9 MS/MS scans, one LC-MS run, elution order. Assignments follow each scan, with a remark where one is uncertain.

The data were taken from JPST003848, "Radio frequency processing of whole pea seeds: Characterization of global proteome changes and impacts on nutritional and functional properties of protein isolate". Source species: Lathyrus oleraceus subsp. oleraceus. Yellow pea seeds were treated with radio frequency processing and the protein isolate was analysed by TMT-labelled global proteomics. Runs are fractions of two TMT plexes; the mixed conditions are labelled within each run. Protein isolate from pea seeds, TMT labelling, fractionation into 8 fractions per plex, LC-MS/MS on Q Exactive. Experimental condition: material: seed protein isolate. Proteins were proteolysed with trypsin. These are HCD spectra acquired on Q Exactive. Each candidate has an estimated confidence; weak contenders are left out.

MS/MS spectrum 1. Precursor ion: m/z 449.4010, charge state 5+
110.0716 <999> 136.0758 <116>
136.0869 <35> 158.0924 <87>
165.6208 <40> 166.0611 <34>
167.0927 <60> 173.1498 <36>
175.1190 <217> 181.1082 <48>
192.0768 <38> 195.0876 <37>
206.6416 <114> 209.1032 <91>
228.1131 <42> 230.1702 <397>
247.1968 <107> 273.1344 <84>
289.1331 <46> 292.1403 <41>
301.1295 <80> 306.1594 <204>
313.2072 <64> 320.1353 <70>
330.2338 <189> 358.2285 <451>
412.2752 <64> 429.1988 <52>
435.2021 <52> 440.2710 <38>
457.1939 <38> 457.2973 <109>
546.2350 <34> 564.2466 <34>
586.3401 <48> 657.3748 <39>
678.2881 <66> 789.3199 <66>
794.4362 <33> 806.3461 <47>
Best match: [+229.1629]-QVEAHHYC[+45.9877]GHQNEEMR, highly likely, 90%
What each peak is: 110.07 immonium H; 358.23 b1; 230.17 cleaved tag; 175.12 y1; 306.16 y2; 330.23 a1; 136.08 immonium Y; 457.30 b2; 209.10 internal AH; 158.09 y1-NH3; 273.13 internal HY-CO; 301.13 internal HY; 789.32 y6-NH3; 678.29 y5; 167.09 internal GH-CO; 435.20 y3; 181.11 internal AH-CO; 586.34 b3; 806.35 y6; 289.13 y2-NH3; 657.37 b4; 440.27 b2-NH3; 195.09 internal GH; 564.25 y4; 546.24 y4-H2O; 794.44 b5

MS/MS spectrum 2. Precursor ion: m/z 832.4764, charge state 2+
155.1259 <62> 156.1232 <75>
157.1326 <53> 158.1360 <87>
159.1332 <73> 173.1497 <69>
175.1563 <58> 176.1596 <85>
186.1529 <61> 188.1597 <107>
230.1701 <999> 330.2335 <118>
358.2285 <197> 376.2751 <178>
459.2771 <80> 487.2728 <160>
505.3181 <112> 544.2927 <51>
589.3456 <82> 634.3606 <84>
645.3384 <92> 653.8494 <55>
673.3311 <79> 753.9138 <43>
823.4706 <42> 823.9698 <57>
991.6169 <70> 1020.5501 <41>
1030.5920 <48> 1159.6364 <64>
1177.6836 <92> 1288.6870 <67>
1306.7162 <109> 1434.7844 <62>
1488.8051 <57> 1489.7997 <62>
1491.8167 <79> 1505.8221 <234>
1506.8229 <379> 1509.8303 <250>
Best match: (tmt)-QEGEK(tmt)EEK(tmt), almost certain, 99%
What each peak is: 230.17 cleaved tag; 358.23 b1; 376.28 y1; 487.27 b2; 330.23 a1; 505.32 y2; 1306.72 y7; 645.34 a4; 1177.68 y6; 634.36 y3; 589.35 y6(2+); 459.28 a2; 673.33 b4; 991.62 y4; 1288.69 b7; 1159.64 b6; 823.97 precursor-NH3(2+); 544.29 b3; 1030.59 b5; 823.47 precursor-H2O(2+)

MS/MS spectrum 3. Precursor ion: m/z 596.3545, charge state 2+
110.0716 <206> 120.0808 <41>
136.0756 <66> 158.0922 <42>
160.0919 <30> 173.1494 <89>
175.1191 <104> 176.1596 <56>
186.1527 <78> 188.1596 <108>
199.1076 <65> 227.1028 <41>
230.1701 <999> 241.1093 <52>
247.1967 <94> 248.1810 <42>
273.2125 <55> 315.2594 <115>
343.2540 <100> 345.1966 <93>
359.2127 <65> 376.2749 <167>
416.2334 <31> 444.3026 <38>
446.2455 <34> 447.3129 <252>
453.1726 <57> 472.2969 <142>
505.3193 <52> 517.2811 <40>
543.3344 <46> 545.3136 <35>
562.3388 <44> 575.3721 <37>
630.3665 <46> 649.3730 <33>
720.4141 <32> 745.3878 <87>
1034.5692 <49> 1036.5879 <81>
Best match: (tmt)-IEASDAK(tmt), almost certain, 99%
What each peak is: 230.17 cleaved tag; 447.31 y2; 376.27 y1; 472.30 b2; 315.26 a1; 343.25 b1; 745.39 b5; 543.33 b3; 630.37 b4; 562.34 y3; 444.30 a2; 545.31 y3-NH3; 649.37 y4; 720.41 y5

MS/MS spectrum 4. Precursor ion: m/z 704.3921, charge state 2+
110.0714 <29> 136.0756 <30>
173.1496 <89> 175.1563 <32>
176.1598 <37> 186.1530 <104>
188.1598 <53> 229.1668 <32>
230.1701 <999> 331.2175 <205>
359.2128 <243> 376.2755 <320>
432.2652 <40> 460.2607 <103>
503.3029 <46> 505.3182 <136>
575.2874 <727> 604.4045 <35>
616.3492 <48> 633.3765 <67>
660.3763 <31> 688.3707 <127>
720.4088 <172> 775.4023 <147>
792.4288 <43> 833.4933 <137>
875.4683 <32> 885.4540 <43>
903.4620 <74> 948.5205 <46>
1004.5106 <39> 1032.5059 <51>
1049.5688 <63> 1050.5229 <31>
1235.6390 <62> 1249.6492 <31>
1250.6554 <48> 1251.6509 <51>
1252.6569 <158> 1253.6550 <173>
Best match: (tmt)-ETDLSQEK(tmt), almost certain, 99%
What each peak is: 230.17 cleaved tag; 575.29 b3; 376.28 y1; 359.21 b1; 331.22 a1; 720.41 y4; 775.40 b5; 833.49 y5; 505.32 y2; 688.37 b4; 460.26 b2; 903.46 b6; 633.38 y3; 1049.57 y7; 1032.51 b7; 616.35 y3-NH3; 948.52 y6; 885.45 b6-H2O; 432.27 a2; 1004.51 a7; 875.47 a6; 660.38 a4

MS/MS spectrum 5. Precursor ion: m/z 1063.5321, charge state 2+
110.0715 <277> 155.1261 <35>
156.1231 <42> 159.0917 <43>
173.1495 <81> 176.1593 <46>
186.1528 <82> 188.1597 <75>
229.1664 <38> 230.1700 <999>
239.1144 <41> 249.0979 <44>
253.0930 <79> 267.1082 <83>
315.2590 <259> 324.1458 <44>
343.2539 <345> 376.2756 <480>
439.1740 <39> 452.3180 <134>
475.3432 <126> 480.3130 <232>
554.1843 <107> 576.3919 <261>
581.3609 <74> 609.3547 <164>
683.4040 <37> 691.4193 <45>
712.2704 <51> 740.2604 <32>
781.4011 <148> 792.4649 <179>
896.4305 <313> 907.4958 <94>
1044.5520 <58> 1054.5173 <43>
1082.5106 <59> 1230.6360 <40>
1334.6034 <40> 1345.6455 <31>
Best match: (tmt)-LHEGDDWHDTDTVK(tmt), almost certain, 99%
What each peak is: 230.17 cleaved tag; 376.28 y1; 343.25 b1; 896.43 b6; 110.07 immonium H; 576.39 y3; 315.26 a1; 480.31 b2; 792.46 y5; 609.35 b3; 781.40 b5; 452.32 a2; 475.34 y2; 907.50 y6; 267.11 internal HE; 253.09 internal HD; 581.36 a3; 1082.51 b7; 1044.55 y7; 691.42 y4; 249.10 internal HE-H2O; 324.15 internal WH; 159.09 immonium W; 1054.52 precursor-H2O(2+); 239.11 internal HE-CO; 1230.64 y8; 1334.60 b9; 439.17 internal DWH

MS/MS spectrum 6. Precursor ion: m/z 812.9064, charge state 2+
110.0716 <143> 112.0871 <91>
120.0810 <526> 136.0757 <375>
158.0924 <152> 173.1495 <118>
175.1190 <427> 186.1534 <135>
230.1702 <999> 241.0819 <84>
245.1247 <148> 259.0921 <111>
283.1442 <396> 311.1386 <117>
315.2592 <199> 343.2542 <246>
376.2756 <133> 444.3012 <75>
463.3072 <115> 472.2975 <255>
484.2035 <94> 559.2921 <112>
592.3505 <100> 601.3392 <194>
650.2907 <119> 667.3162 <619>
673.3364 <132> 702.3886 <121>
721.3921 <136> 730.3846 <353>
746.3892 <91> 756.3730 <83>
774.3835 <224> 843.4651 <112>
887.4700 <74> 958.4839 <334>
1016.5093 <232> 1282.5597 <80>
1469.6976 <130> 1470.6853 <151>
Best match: (tmt)-LEEEIDNGSFSR, almost certain, 99%
What each peak is: 230.17 cleaved tag; 667.32 y6; 120.08 immonium F; 175.12 y1; 730.38 b4; 472.30 b2; 343.25 b1; 315.26 a1; 601.34 b3; 158.09 y1-NH3; 245.12 y2-NH3; 702.39 a4; 650.29 y6-NH3; 843.47 b5; 259.09 internal EE; 112.09 immonium R-NH3; 241.08 internal EE-H2O; 1282.56 y11; 444.30 a2

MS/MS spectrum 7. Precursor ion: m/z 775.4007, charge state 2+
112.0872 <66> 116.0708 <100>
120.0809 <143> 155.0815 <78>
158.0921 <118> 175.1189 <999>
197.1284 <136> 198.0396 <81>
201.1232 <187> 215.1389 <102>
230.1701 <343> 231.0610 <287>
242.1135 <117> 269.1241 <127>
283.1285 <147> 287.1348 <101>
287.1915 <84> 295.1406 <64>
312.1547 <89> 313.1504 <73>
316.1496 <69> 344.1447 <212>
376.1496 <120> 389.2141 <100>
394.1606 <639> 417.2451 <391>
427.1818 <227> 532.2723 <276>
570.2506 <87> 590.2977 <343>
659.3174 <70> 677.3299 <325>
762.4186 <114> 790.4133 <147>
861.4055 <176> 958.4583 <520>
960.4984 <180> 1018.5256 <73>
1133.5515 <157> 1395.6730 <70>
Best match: (tmt)-GSTDSILDDIER, more likely than not, 70%; or (tmt)-GSTDSILDDLER, less likely, 30%
I/L variants: identical fragment masses.
What each peak is (best match): 175.12 y1; 417.25 y3; 230.17 cleaved tag; 590.30 b4; 677.33 b5; 231.06 internal DD; 532.27 y4; 344.14 internal LDD; 201.12 internal SI; 960.50 y8; 1133.55 b9; 790.41 b6; 158.09 y1-NH3; 762.42 a6; 287.13 y2-NH3; 287.19 b1; 1018.53 b8; 659.32 b5-H2O; 316.15 internal DSI; 112.09 immonium R-NH3

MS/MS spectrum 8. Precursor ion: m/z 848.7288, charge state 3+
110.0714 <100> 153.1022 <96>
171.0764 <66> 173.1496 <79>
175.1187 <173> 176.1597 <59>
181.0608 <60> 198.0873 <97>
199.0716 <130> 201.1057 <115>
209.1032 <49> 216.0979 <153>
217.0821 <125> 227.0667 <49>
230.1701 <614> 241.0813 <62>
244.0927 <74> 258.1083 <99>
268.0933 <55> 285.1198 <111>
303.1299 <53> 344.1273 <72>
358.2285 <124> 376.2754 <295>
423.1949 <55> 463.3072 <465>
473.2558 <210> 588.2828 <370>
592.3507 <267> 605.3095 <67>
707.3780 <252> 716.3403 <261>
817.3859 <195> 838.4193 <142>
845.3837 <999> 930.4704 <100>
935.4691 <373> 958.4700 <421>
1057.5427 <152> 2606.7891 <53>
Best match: [+229.1629]-QDDQELVSQSC[+45.9877]TPMDESK[+229.1629], highly likely, 90%
What each peak is: 845.38 b5; 230.17 cleaved tag; 463.31 y2; 958.47 b6; 935.47 y6; 588.28 b3; 376.28 y1; 592.35 y3; 716.34 b4; 707.38 y4; 473.26 b2; 817.39 a5; 216.10 internal SQ; 1057.54 b7; 838.42 y5; 199.07 internal ES-H2O; 217.08 internal ES; 358.23 b1; 285.12 internal SQS-H2O; 930.47 a6; 258.11 internal QE; 198.09 internal SQ-H2O; 244.09 internal DQ; 344.13 internal PMD; 303.13 internal SQS

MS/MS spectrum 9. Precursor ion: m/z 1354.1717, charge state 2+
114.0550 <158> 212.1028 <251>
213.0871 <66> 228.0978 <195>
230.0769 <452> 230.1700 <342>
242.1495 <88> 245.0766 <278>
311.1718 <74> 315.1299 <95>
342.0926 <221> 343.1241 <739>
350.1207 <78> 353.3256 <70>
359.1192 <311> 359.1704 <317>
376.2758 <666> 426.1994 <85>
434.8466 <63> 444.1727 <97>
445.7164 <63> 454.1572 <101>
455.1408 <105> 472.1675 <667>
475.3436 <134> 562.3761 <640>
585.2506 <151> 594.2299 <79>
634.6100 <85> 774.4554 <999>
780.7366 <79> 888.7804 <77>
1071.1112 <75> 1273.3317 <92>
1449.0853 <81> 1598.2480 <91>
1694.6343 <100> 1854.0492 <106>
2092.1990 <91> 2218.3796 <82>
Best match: (ac)-ANDELQSLDLGYDPNFVPDSVK(tmt), highly likely, 90%
What each peak is: 774.46 y5; 343.12 b3; 472.17 b4; 376.28 y1; 562.38 y3; 230.08 internal ND; 230.17 cleaved tag; 359.17 internal PNF; 359.12 internal NDE; 245.08 internal DE; 212.10 internal PN; 228.10 b2; 114.06 b1; 585.25 b5; 475.34 y2; 455.14 b4-NH3; 454.16 b4-H2O; 444.17 a4; 315.13 a3; 242.15 internal LQ; 213.09 internal DP